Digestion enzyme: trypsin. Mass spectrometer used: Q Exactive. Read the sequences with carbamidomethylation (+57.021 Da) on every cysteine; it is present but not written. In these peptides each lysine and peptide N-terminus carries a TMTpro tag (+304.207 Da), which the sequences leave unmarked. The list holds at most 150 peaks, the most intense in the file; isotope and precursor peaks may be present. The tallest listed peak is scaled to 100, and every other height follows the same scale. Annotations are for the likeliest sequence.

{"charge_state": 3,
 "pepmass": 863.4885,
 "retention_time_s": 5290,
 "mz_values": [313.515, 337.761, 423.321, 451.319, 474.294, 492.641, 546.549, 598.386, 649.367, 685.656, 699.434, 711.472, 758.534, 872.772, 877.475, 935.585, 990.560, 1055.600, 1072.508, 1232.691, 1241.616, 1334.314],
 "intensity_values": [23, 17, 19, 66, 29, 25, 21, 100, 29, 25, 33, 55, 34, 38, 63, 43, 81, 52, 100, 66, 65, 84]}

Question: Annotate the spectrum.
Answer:
ion	m/z
y(1)	451.319
y(2)	598.386
b(3)	649.367
y(3)	711.472
b(5)	877.475
b(6)	990.560
y(6)	1055.600
b(8)	1232.691

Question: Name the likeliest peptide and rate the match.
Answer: ALCLDLLELSTTNEIFK [0.99]

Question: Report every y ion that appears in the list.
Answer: y1, y2, y3 and y6.